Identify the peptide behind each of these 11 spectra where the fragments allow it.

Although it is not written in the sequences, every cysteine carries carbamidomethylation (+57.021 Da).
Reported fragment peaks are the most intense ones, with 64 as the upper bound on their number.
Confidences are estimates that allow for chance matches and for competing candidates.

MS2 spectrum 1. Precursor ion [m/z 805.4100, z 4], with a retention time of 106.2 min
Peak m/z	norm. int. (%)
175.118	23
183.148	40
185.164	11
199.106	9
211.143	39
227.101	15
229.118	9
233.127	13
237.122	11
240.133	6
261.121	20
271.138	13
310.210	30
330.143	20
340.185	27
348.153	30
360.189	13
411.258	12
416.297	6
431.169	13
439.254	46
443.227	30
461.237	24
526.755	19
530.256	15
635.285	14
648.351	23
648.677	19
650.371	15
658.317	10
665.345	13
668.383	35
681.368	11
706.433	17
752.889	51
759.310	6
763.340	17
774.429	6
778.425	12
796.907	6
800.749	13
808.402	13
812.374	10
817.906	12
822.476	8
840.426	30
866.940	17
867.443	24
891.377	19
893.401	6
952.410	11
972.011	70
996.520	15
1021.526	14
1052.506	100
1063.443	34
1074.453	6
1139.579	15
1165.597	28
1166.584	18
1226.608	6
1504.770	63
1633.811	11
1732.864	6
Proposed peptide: (ac)-YASICQQNGIVPIVEPEILPDGDHDLKR [90%]
Mass error: +1.0 ppm
Measured neutral mass: 3217.611 Da
Identified fragments:
175.118 y(1)+
183.148 internal PI-CO
199.106 internal EP-CO
211.143 internal PI
227.101 internal EP
229.118 internal VE
310.210 internal IVP
340.185 internal PEI
416.297 y(3)+
439.254 internal PIVE
526.755 y(9)++
648.351 y(17)+++
650.371 y(5)-H2O+
665.345 internal PIVEPE
668.383 y(5)+
681.368 y(18)+++
752.889 y(13)++
808.402 y(14)-H2O++
840.426 y(7)+
866.940 y(15)++
867.443 y(15)++ M+1
972.011 y(17)++
1052.506 y(9)+
1165.597 y(10)+
1504.770 y(13)+
1633.811 y(14)+
1732.864 y(15)+

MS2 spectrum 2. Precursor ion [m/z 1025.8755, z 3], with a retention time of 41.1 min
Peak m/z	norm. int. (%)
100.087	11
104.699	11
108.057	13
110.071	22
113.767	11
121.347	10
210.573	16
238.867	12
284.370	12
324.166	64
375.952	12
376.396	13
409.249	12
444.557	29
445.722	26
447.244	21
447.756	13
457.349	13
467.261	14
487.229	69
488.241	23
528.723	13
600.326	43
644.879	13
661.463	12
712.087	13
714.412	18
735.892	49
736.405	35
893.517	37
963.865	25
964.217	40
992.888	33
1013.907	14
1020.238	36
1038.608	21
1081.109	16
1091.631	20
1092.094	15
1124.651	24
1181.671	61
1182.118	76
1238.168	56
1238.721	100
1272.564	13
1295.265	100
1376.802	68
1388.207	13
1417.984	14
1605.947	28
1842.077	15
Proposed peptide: VSHYIINSSGPRPPVPPSPAQPPPGVSPSR selected as M+1 [55%]
Measured neutral mass: 3074.605 Da (M+1 peak)
Identified fragments:
110.071 imm H
324.166 b(3)+
447.244 y(9)++
487.229 b(4)+
600.326 b(5)+
735.892 y(15)++
1238.168 y(25)++

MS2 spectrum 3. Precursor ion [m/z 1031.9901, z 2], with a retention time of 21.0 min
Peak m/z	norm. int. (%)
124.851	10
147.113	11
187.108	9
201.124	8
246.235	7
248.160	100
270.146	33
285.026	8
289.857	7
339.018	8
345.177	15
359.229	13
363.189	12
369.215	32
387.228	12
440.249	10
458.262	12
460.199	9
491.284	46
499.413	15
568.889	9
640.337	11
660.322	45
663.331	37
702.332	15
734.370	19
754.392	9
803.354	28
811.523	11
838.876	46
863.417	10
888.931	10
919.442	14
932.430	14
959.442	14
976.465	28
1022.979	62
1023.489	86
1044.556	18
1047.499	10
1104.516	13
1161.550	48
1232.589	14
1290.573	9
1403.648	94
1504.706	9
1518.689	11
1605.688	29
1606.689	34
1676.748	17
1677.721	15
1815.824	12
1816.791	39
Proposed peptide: LSSVASN(deam)GGGAGGAGGGAAGDKDTK [99%]
Mass error: +4.5 ppm
Measured neutral mass: 2061.966 Da
Identified fragments:
147.113 y(1)+
187.108 internal SV
201.124 b(2)+
248.160 y(2)+
270.146 b(3)-H2O+
345.177 y(3)-H2O+
359.229 a(4)+
363.189 y(3)+
369.215 b(4)-H2O+
387.228 b(4)+
440.249 b(5)-H2O+
458.262 b(5)+
491.284 y(4)+
660.322 b(7)+
663.331 y(6)+
702.332 y(18)++
734.370 y(7)+
803.354 y(20)++
838.876 y(21)++
919.442 y(10)+
959.442 b(12)+
976.465 y(11)+
1022.979 precursor-H2O++
1023.489 precursor-H2O++ M+1
1047.499 y(12)+
1104.516 y(13)+
1161.550 y(14)+
1232.589 y(15)+
1403.648 y(18)+
1518.689 y(19)+
1605.688 y(20)+
1606.689 y(20)+ M+1
1676.748 y(21)+
1815.824 b(23)+

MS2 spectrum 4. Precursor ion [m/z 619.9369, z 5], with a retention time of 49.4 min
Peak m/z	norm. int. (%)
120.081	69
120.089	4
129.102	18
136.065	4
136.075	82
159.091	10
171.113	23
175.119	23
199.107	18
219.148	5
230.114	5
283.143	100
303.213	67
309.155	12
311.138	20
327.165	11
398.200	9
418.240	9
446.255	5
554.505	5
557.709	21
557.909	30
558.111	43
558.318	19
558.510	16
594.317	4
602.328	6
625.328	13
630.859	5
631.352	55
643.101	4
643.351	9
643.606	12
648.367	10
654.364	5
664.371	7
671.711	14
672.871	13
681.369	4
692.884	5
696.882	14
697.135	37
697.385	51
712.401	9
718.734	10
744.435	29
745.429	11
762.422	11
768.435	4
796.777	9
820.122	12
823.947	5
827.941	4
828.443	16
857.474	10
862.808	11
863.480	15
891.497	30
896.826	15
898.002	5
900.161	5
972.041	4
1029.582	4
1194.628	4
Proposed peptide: YFPTQALNFAFKDKYKQIFLGGVDKR selected as M+1 [90%]
Measured neutral mass: 3094.648 Da (M+1 peak)
Identified fragments:
120.081 imm F
136.075 imm Y
171.113 internal LG
175.119 y(1)+
199.107 internal PT
230.114 internal TQ
283.143 a(2)+
303.213 y(2)+
309.155 internal PTQ-H2O
311.138 b(2)+
327.165 internal PTQ
398.200 internal PTQA
418.240 y(3)+
446.255 y(8)++
557.709 y(24)^5
557.909 y(24)^5 M+1
558.111 y(24)^5 M+2
558.318 y(10)-NH3++
625.328 internal PTQALN
631.352 y(6)+
671.711 y(17)+++
712.401 y(12)++
744.435 y(7)+
820.122 y(21)+++
862.808 y(22)+++
891.497 y(8)+
898.002 y(15)++

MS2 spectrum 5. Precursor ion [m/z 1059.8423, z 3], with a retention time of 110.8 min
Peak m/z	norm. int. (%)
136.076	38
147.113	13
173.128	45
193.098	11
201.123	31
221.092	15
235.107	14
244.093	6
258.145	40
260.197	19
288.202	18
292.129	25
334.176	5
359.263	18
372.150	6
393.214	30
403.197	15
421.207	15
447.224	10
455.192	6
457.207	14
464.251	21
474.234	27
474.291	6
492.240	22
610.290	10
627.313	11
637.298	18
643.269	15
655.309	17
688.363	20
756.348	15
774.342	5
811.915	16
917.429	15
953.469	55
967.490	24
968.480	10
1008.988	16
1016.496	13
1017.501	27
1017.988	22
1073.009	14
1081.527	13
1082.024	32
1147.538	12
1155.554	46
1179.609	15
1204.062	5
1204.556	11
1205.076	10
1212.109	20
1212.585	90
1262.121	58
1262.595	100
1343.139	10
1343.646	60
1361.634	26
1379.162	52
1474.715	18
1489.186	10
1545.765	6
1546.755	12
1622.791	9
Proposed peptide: SLGYAYVNFQ(deam)QPADAERALDTMNFDVIK [65%] or SLGYAYVNFQQ(deam)PADAERALDTMNFDVIK [30%]
The peaks do not settle the modification site.
Measured neutral mass: 3176.505 Da
Identified fragments, assuming the first:
136.076 imm Y
147.113 y(1)+
173.128 a(2)+
193.098 internal GY-CO
201.123 b(2)+
221.092 internal GY
235.107 internal YA
258.145 b(3)+
260.197 y(2)+
292.129 internal GYA
334.176 internal LGY
359.263 y(3)+
393.214 a(4)+
403.197 b(4)-H2O+
421.207 b(4)+
455.192 internal GYAY
464.251 a(5)+
474.234 b(5)-H2O+
474.291 y(4)+
492.240 b(5)+
627.313 a(6)+
637.298 b(6)-H2O+
655.309 b(6)+
811.915 y(14)++
953.469 y(17)++
967.490 y(8)+
1008.988 y(18)-NH3++
1017.501 y(18)++
1073.009 y(19)-H2O++
1082.024 y(19)++
1147.538 b(21)-H2O++
1155.554 y(20)++
1204.062 y(21)-NH3++
1204.556 y(21)-NH3++ M+1
1212.585 y(21)++
1262.121 y(22)++
1343.646 y(23)++
1379.162 y(24)++
1489.186 y(26)++
1545.765 y(27)++

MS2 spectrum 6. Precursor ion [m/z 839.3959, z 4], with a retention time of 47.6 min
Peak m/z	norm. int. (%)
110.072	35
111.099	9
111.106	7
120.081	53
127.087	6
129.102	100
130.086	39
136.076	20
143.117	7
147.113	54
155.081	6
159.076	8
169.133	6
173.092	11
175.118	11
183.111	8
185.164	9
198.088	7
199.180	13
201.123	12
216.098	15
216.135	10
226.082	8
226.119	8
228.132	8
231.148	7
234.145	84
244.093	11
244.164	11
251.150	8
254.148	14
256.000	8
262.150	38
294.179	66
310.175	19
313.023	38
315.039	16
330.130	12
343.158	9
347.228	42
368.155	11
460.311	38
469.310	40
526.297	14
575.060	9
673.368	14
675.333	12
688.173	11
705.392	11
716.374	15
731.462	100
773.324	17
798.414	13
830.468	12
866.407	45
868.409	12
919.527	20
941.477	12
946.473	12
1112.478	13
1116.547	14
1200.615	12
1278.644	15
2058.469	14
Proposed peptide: (carb)-EAESCDCLQGFQLTHSLGGGTGSGMGTLLISK [40%] or (carb)-EAESCDCLQGFQLTHSLGGGTGSGMGTLLLSK [15%]
Leucine and isoleucine cannot be told apart here.
Measured neutral mass: 3353.554 Da
Identified fragments, assuming the first:
110.072 imm H
120.081 imm F
129.102 y(1)-H2O+
130.086 y(1)-NH3+
147.113 y(1)+
216.098 a(2)+
216.135 y(2)-H2O+
226.082 b(2)-H2O+
228.132 internal LGG
234.145 y(2)+
244.093 b(2)+
347.228 y(3)+
460.311 y(4)+
716.374 y(16)-NH3++
731.462 y(7)+
919.527 y(9)+

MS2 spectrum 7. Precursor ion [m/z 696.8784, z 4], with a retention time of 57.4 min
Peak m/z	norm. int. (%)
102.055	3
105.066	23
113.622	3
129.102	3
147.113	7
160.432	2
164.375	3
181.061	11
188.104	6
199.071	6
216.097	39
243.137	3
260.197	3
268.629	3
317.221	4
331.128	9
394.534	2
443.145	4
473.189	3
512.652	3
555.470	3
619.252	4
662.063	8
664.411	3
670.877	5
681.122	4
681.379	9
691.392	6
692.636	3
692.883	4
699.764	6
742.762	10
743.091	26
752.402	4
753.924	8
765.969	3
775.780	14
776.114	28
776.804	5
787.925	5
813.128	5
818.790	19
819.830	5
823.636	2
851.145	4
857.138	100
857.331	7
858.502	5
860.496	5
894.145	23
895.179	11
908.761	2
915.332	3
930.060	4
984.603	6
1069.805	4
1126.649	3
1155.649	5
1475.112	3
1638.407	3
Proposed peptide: SQDEVEIPARELRNVGVEVFSLGIK [90%]
Mass error: +1.0 ppm
Measured neutral mass: 2783.484 Da
Identified fragments:
102.055 imm E
129.102 y(1)-H2O+
147.113 y(1)+
188.104 a(2)+
199.071 b(2)-NH3+
216.097 b(2)+
260.197 y(2)+
317.221 y(3)+
331.128 b(3)+
443.145 b(4)-NH3+
473.189 internal DEVE
664.411 y(6)+
742.762 y(20)+++
743.091 y(20)+++ M+1
775.780 y(21)+++
776.114 y(21)+++ M+1
818.790 y(22)+++
857.138 y(23)+++

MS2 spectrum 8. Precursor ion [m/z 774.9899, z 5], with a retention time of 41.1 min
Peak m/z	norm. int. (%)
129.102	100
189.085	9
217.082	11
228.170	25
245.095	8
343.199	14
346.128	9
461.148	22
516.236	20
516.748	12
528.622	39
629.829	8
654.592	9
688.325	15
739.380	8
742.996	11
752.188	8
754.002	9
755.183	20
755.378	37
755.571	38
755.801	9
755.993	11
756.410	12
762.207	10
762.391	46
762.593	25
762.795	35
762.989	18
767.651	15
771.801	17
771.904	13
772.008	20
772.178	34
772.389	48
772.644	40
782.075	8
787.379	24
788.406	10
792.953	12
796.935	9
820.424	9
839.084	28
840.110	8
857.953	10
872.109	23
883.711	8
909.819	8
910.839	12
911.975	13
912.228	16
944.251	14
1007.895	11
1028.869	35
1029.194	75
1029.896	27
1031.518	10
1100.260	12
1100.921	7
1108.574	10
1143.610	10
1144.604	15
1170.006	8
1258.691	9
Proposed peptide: VKDTEDVPM(ox)ILVGNKCDLEDERVVGKEQGQNLAR [90%]
Mass error: -3.1 ppm
Measured neutral mass: 3869.913 Da
Identified fragments:
228.170 b(2)+
343.199 b(3)+
346.128 internal DTE
516.236 b(9)++
528.622 y(14)+++
688.325 b(6)+
755.183 y(33)^5
755.378 b(14)-H2O++
782.075 y(20)+++
787.379 b(7)+
839.084 y(22)+++
872.109 y(23)+++
1028.869 y(27)+++
1029.194 b(27)+++

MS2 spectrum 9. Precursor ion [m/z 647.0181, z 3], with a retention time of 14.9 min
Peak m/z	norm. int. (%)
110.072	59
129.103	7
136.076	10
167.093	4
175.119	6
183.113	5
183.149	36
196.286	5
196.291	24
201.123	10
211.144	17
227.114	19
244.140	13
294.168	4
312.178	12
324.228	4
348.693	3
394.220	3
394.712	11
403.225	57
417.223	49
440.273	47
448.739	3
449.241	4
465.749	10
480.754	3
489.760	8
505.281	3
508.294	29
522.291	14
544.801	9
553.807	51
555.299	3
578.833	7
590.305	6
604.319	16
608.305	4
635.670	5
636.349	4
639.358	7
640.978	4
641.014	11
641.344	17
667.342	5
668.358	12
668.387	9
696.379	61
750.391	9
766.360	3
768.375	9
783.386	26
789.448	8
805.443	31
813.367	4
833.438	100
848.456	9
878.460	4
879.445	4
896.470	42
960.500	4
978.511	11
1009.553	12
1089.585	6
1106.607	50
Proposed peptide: SRPLANGHPILNNN(deam)HRK [70%] or SRPLANGHPILN(deam)NNHRK [30%]
The peaks do not settle the modification site.
Measured neutral mass: 1938.032 Da
Identified fragments, assuming the first:
110.072 imm H
129.103 y(1)-H2O+
183.149 internal PL-CO
211.144 internal PL
227.114 b(2)-NH3+
244.140 b(2)+
294.168 internal HR
324.228 internal PIL
348.693 b(7)++
417.223 b(8)++
440.273 y(3)+
448.739 y(7)++
465.749 b(9)++
505.281 y(8)++
522.291 b(10)++
553.807 y(9)++
555.299 y(4)+
578.833 b(11)++
590.305 internal PLANGH
639.358 b(6)+
641.014 precursor-H2O+++
641.344 precursor-NH3+++
667.342 internal PILNNN(deam)
668.387 a(7)+
696.379 b(7)+
750.391 b(14)++
766.360 y(6)-NH3+
783.386 y(6)+
805.443 a(8)+
833.438 b(8)+
848.456 y(15)++
879.445 y(7)-NH3+
896.470 y(7)+
1009.553 y(8)+
1089.585 y(9)-NH3+
1106.607 y(9)+

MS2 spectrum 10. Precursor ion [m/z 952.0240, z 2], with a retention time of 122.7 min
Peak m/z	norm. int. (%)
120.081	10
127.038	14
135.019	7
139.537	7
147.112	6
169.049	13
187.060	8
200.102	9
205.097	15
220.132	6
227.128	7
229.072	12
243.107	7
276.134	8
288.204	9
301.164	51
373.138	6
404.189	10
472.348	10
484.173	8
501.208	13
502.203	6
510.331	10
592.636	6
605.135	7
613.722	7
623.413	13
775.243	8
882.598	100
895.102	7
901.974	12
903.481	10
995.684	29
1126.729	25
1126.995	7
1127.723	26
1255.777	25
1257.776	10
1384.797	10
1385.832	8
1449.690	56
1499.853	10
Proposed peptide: FGAQNEEMLPSILVLLK selected as M+1 [90%]
Measured neutral mass: 1902.033 Da (M+1 peak)
Identified fragments:
120.081 imm F
147.112 y(1)+
200.102 internal AQ
205.097 b(2)+
243.107 internal QN
276.134 b(3)+
404.189 b(4)+
472.348 y(4)+
501.208 b(5)-NH3+
623.413 internal PSILVL
882.598 y(8)+
995.684 y(9)+
1126.729 y(10)+
1127.723 y(10)+ M+1
1255.777 y(11)+
1384.797 y(12)+

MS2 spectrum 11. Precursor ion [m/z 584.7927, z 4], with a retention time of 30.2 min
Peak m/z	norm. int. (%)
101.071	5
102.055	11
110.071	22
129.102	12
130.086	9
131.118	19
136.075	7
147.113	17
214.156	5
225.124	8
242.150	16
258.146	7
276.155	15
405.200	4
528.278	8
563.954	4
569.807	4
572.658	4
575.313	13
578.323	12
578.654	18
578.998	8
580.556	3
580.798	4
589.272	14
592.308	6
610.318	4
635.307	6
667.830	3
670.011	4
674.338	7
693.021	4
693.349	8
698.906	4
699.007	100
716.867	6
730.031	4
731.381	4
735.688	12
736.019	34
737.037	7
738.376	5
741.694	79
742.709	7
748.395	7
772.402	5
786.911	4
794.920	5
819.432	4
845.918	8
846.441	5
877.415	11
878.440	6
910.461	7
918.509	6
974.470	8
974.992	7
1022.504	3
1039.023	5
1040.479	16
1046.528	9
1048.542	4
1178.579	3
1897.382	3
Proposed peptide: IQSQRYQVGVHYELTEEEK [90%]
Mass error: -1.2 ppm
Measured neutral mass: 2335.142 Da
Identified fragments:
101.071 imm Q
102.055 imm E
110.071 imm H
129.102 y(1)-H2O+
130.086 y(1)-NH3+
136.075 imm Y
147.113 y(1)+
214.156 a(2)+
225.124 b(2)-NH3+
242.150 b(2)+
258.146 y(2)-H2O+
276.155 y(2)+
405.200 y(3)+
589.272 y(9)++
699.007 y(17)+++
741.694 y(18)+++
877.415 y(7)+
1040.479 y(8)+

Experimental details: Derived from Homo sapiens. The digesting enzyme was trypsin. Precursors were fragmented using HCD.